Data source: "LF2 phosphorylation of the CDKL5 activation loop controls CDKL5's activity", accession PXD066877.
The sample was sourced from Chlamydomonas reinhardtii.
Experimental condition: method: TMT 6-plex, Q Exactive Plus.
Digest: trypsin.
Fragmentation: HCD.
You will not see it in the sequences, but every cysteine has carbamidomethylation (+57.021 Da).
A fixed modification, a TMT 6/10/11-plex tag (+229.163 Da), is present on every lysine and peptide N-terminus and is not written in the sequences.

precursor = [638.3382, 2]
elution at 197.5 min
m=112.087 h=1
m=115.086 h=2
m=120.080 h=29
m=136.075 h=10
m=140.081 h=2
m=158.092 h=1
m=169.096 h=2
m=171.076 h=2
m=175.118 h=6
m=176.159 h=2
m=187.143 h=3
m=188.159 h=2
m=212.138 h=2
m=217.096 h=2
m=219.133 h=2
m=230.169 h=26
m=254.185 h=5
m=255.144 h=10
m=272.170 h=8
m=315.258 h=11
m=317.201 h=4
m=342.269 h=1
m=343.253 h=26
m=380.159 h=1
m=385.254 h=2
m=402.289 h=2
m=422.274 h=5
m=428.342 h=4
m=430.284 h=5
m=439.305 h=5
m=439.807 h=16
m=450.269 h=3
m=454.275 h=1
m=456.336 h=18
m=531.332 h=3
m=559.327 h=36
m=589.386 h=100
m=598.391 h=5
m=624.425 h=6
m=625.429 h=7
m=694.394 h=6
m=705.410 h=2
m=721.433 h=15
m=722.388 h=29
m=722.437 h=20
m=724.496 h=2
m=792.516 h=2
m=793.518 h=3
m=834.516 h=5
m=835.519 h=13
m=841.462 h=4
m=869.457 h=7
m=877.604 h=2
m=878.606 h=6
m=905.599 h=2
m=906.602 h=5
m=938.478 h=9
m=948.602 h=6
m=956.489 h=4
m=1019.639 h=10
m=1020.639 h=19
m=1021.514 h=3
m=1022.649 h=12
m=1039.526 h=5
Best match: SLEYFSTLS
ID confidence: very strong
PTMs: only the fixed ones | Formula: C56[13C]4H91N10[15N]O19 | Calculated mass: 1274.6597 Da | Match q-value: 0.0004 | Residues whose order the peaks leave open: L8-S9
Matched peaks: 120.080 [imm(F)]; 136.075 [imm(Y)]; 219.133 [y2]; 230.169 [intact tag]; 317.201 [b1]; 402.289 [a2]; 430.284 [b2]; 531.332 [a3]; 559.327 [b3]; 694.394 [a4]; 722.388 [b4]; 841.462 [a5]; 869.457 [b5]; 938.478 [b6-18]; 956.489 [b6]; 1039.526 [b7-18]